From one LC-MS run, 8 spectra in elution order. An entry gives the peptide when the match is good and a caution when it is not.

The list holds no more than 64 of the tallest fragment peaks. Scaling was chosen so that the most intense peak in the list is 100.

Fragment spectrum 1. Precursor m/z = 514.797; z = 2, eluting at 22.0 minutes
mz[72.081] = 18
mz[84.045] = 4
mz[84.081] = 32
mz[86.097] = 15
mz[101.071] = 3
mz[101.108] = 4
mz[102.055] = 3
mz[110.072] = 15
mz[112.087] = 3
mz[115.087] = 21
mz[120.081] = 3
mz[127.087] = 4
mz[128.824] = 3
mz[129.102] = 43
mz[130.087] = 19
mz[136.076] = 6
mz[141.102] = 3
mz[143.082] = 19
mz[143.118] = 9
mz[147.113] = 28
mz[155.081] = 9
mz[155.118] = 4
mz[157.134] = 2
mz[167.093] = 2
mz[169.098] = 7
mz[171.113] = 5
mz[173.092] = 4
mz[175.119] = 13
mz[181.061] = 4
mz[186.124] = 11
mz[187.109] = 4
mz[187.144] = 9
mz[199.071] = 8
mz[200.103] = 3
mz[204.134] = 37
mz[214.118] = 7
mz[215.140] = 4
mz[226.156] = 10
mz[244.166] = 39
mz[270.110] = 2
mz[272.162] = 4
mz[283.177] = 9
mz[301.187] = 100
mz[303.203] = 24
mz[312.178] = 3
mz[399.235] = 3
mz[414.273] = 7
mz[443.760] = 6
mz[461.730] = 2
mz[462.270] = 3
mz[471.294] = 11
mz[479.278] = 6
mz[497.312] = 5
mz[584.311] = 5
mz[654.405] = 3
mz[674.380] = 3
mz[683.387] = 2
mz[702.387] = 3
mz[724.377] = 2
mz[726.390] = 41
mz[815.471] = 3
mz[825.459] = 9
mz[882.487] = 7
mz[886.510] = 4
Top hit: AAALRQDVGK
Conf.: 0.99
Other contenders: nothing close
Fragment ions: imm V 72.081 | imm Q-NH3 84.045 | imm K-NH3 84.081 | imm L/I 86.097 | imm Q 101.071 | imm K 101.108 | imm R-NH3 112.087 | a2 115.087 | y1-H2O 129.102 | y1-NH3 130.087 | b2 143.082 | y1 147.113 | a3 186.124 | y2-NH3 187.109 | y2 204.134 | b3 214.118 | y3 303.203 | y7-H2O++ 399.235 | y8++ 443.760 | y9++ 479.278 | y6 702.387 | b7 726.390 | y7 815.471 | b8 825.459 | b9 882.487 | y8 886.510

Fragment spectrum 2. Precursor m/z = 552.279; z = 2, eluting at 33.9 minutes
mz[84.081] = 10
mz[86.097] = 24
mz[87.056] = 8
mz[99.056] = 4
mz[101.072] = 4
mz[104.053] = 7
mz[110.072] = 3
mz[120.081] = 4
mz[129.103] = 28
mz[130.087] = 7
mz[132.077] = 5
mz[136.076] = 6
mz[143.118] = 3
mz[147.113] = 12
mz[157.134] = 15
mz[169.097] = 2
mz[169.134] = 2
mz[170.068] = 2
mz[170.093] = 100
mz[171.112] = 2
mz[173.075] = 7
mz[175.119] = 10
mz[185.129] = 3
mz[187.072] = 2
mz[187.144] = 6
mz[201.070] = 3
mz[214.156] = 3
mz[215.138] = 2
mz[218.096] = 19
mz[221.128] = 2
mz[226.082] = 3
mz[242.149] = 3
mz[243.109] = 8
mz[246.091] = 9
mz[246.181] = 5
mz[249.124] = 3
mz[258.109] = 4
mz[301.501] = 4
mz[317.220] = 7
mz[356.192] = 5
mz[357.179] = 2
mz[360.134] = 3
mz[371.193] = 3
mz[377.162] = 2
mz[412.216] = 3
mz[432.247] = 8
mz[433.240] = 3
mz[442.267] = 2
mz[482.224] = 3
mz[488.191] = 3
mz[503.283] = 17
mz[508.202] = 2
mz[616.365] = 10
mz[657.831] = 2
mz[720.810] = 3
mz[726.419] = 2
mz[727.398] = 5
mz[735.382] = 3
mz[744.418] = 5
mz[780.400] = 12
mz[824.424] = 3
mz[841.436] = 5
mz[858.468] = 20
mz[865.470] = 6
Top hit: (cam)-GMNQLADAVK
Conf.: 0.70
Other contenders: nothing close
Fragment ions: imm K-NH3 84.081 | imm L/I 86.097 | a1 87.056 | imm Q 101.072 | imm M 104.053 | y1-H2O 129.103 | y1-NH3 130.087 | y1 147.113 | a2 218.096 | b2 246.091 | y2 246.181 | int. ADA 258.109 | y3 317.220 | int. NQL 356.192 | int. ADAV 357.179 | b3 360.134 | int. LADA 371.193 | y4 432.247 | b4 488.191 | y5 503.283 | y6 616.365 | y7-H2O 726.419 | y7-NH3 727.398 | y7 744.418 | y8-NH3 841.436 | y8 858.468

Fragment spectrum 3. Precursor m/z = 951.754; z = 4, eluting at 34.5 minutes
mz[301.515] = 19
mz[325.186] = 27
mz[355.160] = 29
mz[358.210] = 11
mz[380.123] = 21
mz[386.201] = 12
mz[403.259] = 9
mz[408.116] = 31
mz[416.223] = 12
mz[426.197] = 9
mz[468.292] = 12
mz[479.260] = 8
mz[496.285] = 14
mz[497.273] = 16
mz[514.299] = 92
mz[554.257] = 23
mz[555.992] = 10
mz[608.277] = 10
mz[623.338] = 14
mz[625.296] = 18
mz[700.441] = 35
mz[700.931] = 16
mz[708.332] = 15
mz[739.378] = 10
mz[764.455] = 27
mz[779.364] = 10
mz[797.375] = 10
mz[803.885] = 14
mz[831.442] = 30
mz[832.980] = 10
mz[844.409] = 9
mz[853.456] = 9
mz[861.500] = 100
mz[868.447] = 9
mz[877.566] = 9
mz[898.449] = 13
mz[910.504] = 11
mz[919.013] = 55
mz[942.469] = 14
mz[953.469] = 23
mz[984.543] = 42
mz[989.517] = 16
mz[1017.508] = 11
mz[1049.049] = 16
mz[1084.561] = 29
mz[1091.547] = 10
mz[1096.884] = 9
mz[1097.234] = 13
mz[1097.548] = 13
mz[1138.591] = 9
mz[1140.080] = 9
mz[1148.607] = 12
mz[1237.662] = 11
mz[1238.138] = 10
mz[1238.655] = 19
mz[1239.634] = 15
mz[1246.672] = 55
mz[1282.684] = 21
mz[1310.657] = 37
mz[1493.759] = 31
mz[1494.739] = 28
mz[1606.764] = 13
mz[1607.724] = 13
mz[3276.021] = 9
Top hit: KQTGVPEQAQATAPVQAEMN(deam)GHGAPTAPRPLAKPPVR with an M+2 precursor
Conf.: 0.90
Other contenders: nothing close
Fragment ions: int. PVQ 325.186 | int. PEQ 355.160 | b3 358.210 | int. QTGV 386.201 | int. PEQA 426.197 | y4 468.292 | b5-H2O 496.285 | b5-NH3 497.273 | b5 514.299 | int. PEQAQ 554.257 | int. PEQAQA 625.296 | y13++ 700.441 | y15++ 764.455 | y24+++ 831.442 | y16++ 832.980 | b17++ 853.456 | y17++ 861.500 | b8 868.447 | y8 877.566 | y18-NH3++ 910.504 | y18++ 919.013 | y19++ 984.543 | y20++ 1049.049 | y21++ 1084.561 | y32+++ 1096.884 | b11 1138.591 | y22-NH3++ 1140.080 | y22++ 1148.607 | y24-H2O++ 1237.662 | y24-NH3++ 1238.138 | b12 1239.634 | y24++ 1246.672 | a13 1282.684 | b13 1310.657

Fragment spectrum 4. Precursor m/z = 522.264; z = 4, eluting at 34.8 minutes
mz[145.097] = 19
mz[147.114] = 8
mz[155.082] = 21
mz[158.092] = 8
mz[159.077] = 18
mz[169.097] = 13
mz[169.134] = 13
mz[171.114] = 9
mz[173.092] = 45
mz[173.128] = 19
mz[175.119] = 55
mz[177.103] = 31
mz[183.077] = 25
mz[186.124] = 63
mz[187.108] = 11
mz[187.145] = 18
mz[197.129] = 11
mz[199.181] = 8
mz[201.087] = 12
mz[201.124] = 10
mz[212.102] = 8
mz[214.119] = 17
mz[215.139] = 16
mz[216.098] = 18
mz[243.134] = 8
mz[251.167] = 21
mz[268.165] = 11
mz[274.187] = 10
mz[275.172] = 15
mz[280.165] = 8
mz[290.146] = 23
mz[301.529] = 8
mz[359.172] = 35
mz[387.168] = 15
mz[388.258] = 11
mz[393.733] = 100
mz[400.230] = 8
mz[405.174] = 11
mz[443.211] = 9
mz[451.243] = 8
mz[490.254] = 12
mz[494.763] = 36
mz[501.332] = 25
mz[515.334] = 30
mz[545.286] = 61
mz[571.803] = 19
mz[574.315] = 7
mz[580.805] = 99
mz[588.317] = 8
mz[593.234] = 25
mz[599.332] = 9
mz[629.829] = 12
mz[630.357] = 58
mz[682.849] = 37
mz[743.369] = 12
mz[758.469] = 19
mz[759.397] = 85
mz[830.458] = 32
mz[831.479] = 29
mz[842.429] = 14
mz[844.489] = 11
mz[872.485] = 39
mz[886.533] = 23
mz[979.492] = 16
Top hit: LRESGAEVHPVTLTGMDDR with an M+3 precursor
Conf.: 0.90
Other contenders: nothing close
Fragment ions: y1-NH3 158.092 | y1 175.119 | y2 290.146 | y3-H2O 387.168 | y3 405.174 | b9++ 490.254 | b11++ 588.317 | y5 593.234 | b12-H2O++ 629.829 | b7 743.369 | b8 842.429 | b9 979.492

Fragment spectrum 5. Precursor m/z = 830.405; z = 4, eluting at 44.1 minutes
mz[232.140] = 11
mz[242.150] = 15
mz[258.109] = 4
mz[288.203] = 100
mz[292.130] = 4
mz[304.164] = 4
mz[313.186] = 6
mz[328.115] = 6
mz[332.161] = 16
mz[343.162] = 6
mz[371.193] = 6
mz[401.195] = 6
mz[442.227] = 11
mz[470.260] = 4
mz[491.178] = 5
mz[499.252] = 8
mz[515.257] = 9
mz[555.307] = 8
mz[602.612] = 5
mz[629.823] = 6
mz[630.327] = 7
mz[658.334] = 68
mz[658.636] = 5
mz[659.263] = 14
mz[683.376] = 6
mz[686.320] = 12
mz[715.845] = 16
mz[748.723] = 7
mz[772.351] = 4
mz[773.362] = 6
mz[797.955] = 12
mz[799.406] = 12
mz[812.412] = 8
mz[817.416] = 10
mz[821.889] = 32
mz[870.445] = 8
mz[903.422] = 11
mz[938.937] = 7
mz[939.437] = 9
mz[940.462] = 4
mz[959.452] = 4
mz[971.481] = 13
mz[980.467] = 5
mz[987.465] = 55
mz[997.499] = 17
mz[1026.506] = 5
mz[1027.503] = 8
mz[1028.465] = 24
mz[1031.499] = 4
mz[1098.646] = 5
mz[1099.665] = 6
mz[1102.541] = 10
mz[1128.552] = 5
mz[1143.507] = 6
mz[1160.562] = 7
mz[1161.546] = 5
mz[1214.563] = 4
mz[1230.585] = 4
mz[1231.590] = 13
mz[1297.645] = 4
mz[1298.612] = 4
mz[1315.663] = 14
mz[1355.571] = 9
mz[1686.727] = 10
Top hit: unassigned

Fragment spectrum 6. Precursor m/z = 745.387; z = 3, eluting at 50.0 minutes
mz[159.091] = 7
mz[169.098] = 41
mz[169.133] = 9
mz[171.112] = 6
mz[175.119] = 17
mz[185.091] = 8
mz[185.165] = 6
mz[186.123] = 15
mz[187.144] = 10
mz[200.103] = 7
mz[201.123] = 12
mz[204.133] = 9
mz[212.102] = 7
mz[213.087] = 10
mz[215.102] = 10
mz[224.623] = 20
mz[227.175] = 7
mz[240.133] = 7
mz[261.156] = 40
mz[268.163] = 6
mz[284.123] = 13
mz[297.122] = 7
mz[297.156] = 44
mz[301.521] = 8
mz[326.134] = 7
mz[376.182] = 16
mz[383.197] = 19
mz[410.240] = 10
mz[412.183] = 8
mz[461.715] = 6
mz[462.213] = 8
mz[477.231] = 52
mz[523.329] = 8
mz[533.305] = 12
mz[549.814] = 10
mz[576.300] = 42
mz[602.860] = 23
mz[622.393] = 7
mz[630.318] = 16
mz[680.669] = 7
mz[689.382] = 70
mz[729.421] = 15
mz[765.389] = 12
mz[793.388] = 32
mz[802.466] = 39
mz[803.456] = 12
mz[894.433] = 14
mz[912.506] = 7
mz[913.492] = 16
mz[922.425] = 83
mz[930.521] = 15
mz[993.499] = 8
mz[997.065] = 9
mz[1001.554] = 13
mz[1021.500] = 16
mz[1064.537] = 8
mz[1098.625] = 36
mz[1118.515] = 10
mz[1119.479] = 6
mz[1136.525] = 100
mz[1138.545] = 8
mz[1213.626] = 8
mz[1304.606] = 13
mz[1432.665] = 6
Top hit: TLRDSGYEVDPAQILVTN(deam)GGK
Conf.: 0.99
Other contenders: nothing close
Fragment ions: int. PA 169.098 | int. DP-CO 185.091 | b3++ 186.123 | a2 187.144 | int. AQ 200.103 | int. VT 201.123 | y2 204.133 | int. DP 213.087 | int. VD 215.102 | int. IL 227.175 | y3 261.156 | int. DPA 284.123 | int. PAQ 297.156 | y4 376.182 | int. PAQI 410.240 | int. DPAQ 412.183 | b8++ 461.715 | y5 477.231 | y11++ 549.814 | y6 576.300 | int. PAQILV 622.393 | b6 630.318 | y7 689.382 | a7 765.389 | b7 793.388 | y8 802.466 | a8 894.433 | y9-H2O 912.506 | y9-NH3 913.492 | b8 922.425 | y9 930.521 | a9 993.499 | y10 1001.554 | b9 1021.500 | y11 1098.625 | b10-H2O 1118.515 | b10-NH3 1119.479 | b10 1136.525 | y12 1213.626 | b12 1304.606 | b13 1432.665

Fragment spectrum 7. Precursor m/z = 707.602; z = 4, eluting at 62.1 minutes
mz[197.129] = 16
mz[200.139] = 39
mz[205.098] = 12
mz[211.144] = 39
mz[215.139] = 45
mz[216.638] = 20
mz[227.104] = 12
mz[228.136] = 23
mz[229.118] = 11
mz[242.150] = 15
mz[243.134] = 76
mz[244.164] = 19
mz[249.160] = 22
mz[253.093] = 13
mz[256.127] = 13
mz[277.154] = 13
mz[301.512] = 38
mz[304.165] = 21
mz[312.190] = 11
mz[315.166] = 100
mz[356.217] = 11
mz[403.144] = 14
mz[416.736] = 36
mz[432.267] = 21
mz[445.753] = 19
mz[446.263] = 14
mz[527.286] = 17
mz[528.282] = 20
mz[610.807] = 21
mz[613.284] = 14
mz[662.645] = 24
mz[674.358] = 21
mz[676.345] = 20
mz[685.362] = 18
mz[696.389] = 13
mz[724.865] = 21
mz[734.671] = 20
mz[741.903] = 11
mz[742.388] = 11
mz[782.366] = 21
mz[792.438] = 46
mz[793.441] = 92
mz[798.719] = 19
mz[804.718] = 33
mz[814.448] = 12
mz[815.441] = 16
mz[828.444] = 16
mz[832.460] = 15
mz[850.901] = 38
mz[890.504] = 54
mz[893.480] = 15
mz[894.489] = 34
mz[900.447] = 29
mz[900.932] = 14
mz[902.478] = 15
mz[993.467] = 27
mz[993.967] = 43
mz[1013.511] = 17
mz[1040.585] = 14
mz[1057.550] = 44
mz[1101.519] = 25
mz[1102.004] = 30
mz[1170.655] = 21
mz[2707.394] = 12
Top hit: SVQVPLTDGEVHDLDAMADAITDRTR with an M+2 precursor
Conf.: 0.90
Other contenders: nothing close
Fragment ions: y3++ 216.638 | int. PLT 312.190 | b3 315.166 | int. TDGE 403.144 | y7++ 416.736 | y3 432.267 | y11++ 610.807 | int. PLTDGE 613.284 | y18+++ 662.645 | y13++ 724.865 | y20+++ 734.671 | y14++ 782.366 | y22+++ 804.718 | y7-H2O 814.448 | y7-NH3 815.441 | y7 832.460 | y15++ 850.901 | y16++ 900.447 | y18++ 993.467 | y18++ M+1 993.967 | y20++ 1101.519

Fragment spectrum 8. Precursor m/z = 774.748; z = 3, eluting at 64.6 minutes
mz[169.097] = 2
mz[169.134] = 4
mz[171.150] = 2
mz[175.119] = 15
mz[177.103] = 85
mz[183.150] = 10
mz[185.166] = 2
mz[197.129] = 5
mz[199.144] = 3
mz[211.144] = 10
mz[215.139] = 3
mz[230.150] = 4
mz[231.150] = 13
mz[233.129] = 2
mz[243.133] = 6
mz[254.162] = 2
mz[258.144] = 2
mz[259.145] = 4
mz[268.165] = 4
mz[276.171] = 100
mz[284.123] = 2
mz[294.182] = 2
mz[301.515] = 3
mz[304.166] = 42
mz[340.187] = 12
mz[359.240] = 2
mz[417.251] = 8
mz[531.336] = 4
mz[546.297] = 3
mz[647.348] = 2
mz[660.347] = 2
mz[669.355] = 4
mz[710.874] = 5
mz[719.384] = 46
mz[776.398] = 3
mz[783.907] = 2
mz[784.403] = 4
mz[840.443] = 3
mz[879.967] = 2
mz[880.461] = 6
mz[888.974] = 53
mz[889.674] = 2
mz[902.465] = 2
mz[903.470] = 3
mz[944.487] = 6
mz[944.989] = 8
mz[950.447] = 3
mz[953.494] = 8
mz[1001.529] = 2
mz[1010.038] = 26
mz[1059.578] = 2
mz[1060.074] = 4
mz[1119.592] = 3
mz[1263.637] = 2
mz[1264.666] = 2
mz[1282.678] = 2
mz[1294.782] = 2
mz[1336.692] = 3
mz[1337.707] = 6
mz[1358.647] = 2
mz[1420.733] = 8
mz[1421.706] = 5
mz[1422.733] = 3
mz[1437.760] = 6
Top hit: (cam)-FVIEPLEPGFGYTLGNSLRR
Conf.: 0.35
Other contenders: nothing close
Fragment ions: y1 175.119 | a1 177.103 | int. PL-CO 183.150 | int. TL-H2O 197.129 | int. PL 211.144 | int. TL 215.139 | int. IE 243.133 | a2 276.171 | int. EPG 284.123 | b2 304.166 | int. IEP 340.187 | b3 417.251 | y4 531.336 | b4 546.297 | y13-NH3++ 710.874 | y13++ 719.384 | y14++ 783.907 | y15++ 840.443 | y16-H2O++ 879.967 | y16-NH3++ 880.461 | y16++ 888.974 | y17-H2O++ 944.487 | y17-NH3++ 944.989 | y17++ 953.494 | y18-NH3++ 1001.529 | y18++ 1010.038 | y19++ 1059.578 | y19++ M+1 1060.074 | y10-NH3 1119.592 | y13-NH3 1420.733 | y13 1437.760

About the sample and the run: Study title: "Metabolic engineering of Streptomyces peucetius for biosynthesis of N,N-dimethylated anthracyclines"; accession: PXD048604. The material is from Streptomyces peucetius subsp. caesius. The protease used was trypsin. Which instrument and fragmentation? Q Exactive HF and HCD.